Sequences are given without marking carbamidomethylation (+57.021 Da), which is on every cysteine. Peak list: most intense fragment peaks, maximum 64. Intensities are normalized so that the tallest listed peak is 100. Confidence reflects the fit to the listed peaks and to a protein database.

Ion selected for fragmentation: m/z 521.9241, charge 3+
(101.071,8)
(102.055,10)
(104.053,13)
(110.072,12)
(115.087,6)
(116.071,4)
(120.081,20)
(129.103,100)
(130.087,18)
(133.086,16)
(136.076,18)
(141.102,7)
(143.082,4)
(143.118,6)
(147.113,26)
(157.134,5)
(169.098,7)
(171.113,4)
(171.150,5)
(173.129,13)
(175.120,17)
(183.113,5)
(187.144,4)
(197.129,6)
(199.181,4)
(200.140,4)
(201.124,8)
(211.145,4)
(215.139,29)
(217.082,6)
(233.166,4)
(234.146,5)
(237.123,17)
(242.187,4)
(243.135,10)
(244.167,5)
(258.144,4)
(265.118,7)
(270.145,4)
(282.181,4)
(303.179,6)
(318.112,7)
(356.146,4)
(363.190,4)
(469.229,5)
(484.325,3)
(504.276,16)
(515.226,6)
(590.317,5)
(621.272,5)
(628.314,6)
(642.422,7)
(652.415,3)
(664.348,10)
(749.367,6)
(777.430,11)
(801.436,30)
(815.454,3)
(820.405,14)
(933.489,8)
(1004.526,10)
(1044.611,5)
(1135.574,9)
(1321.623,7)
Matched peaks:
y1	147.113
y3	363.190
y5	621.272
y6	749.367
y7	820.405
y8	933.489
y9	1004.526
y10	1135.574
y12	1321.623
b2	243.135
y1-H2O	129.103
y1-NH3	130.087
y2-H2O	258.144
a2	215.139
int ADM	318.112
E immonium	102.055
M immonium	104.053
Interpretation: LEADMALAKEESEK [near certain, 99%]
Modified residues: none
Molecular formula: C65H110N16O26S
Calculated monoisotopic mass: 1562.7498 Da
Intensity explained: 43%
Organism: Homo sapiens
Measured neutral mass: 1562.750 Da

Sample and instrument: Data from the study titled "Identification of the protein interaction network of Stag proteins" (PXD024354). The sample comes from Homo sapiens. Conditions of this sample: strain: HCT116 RAD21-mAID-mClover OsTIR1; material: chromatin-bound protein immunoprecipitate. Cleaved with trypsin. Which instrument? Q Exactive. Fragments with a clear isotope pattern were recalculated as singly charged ions.